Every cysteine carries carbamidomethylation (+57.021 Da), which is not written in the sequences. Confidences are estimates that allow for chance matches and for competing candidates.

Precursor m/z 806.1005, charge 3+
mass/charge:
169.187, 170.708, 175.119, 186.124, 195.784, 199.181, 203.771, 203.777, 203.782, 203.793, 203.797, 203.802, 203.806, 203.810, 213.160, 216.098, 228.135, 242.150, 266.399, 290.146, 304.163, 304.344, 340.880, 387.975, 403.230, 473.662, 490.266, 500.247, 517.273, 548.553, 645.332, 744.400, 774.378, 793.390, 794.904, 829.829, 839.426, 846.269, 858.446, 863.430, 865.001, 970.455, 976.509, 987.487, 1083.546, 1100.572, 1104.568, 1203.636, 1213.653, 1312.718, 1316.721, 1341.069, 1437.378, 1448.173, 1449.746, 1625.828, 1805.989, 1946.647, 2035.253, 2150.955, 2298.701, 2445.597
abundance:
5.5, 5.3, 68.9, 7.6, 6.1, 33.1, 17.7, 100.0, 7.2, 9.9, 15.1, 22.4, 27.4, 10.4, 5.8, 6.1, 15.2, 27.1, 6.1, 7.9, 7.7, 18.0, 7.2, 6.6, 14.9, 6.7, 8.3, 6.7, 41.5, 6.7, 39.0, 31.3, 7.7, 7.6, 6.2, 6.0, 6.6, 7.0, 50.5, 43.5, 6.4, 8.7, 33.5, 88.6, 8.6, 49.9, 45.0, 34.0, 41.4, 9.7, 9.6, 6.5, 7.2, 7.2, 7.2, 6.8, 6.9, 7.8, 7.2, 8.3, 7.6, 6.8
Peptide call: KFDVNTSAIQVLIENVQNLDR
Estimated confidence: 99%
Mass error: +1.6 ppm
Intensity explained: 61%
Measured neutral mass: 2415.280 Da
Ion assignments: y1 = 175.119 | y2 = 290.146 | y3 = 403.230 | y4 = 517.273 | y5 = 645.332 | y6 = 744.400 | y7 = 858.446 | y8 = 987.487 | y9 = 1100.572 | y10 = 1213.653 | y11 = 1312.718 | b4 = 490.266 | b8 = 863.430 | b9 = 976.509 | b10 = 1104.568 | b11 = 1203.636 | b12 = 1316.721 | y4-17 = 500.247 | y8-17 = 970.455 | y9-17 = 1083.546 | b7-18 = 774.378 | internal-VL = 213.160 | internal-NT = 216.098 | internal-QV = 228.135 | internal-IQ = 242.150

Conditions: Proteolytic enzyme: trypsin. For these measurements the instrument was Q Exactive.